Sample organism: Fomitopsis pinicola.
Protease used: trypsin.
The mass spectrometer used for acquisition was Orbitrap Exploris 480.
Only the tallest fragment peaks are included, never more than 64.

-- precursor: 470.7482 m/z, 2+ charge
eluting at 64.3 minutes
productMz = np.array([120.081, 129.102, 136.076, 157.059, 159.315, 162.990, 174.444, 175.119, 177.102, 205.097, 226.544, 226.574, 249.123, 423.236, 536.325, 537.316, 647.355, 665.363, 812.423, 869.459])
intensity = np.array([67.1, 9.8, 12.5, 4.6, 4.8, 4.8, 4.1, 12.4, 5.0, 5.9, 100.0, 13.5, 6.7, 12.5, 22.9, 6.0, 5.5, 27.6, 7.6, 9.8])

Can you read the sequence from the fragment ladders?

The precursor ion at m/z 470.7482 carries charge 2+, so its neutral mass is 939.482 Da.

The y ladder begins at 19.018 (water plus a proton) and is read from the C-terminus:
y1 175.119: +156.101 = R
y3 423.236: +248.117 = possibly F + T
y4 536.325: +113.089 = L/I
y5 665.363: +129.038 = E
y6 812.423: +147.060 = F
y7 869.459: +57.036 = G
Delta mass, final y ion to intact peptide (MH+): 71.03 = A

So far the sequence reads AGFEL<248.117>R, with masses in place of the unread parts. I and L are not distinguished.

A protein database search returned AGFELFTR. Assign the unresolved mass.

FT weighs 248.116, for the gap of 248.117.
Total: 939.481 Da calculated, 939.482 Da from the precursor.

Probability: 99%
Explained peaks: y1 (175.119), y3 (423.236), y4 (536.325), y5 (665.363), y6 (812.423), y7 (869.459), y5-H2O (647.355), int(GF-CO) (177.102), int(GF) (205.097), int(FT) (249.123), Imm-F (120.081)